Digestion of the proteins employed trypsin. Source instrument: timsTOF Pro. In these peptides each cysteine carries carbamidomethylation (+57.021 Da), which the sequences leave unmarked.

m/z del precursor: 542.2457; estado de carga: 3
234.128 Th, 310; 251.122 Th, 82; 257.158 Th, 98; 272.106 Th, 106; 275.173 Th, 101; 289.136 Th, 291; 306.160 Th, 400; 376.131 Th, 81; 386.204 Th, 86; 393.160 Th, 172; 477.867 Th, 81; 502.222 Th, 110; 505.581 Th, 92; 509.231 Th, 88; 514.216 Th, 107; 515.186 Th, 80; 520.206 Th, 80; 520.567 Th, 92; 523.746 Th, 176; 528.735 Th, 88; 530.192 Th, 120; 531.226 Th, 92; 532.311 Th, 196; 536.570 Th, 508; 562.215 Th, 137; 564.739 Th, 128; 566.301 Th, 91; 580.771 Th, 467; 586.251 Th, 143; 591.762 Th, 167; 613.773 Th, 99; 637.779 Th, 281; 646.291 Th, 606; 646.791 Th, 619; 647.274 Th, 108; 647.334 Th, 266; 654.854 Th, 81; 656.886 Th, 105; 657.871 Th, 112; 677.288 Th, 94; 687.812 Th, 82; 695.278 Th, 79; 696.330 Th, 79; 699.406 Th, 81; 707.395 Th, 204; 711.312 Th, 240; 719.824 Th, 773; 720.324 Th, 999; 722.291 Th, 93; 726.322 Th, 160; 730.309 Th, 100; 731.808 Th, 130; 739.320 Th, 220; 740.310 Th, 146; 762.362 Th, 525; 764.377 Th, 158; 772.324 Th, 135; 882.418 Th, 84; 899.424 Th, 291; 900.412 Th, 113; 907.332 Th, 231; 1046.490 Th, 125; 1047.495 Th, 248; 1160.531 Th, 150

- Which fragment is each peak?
  275.173,y2
532.311,y4
647.334,y5
762.362,y6
899.424,y7
1046.490,y8
523.746,y8²⁺
1160.531,y9
580.771,y9²⁺
646.291,y10²⁺
719.824,y11²⁺
257.158,y2-H2O
637.779,y10-NH3²⁺
711.312,y11-NH3²⁺
562.215,b4-NH3
306.160,a2
536.570,p-NH3³⁺
386.204,int(EKQ)
393.160,int(FMN)
515.186,int(FHDD)
646.791,y10²⁺ iso1
720.324,y11²⁺ iso1

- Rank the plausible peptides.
  WFMNFHDDEKQK (prob. 0.99)

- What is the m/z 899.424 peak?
  m/z 899.424 is labelled y7, which refers to the last 7 residues (HDDEKQK), charge 1+.

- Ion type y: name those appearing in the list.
  y2, y4, y5, y6, y7, y8, y9, y10 and y11.

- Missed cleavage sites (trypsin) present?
  1 found, after K10.

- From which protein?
  AP-2 complex subunit sigma (EDS130_LOCUS36933, A0A815MAB3, Adineta ricciae), residues 1405 to 1416 (shared; other genes: 4).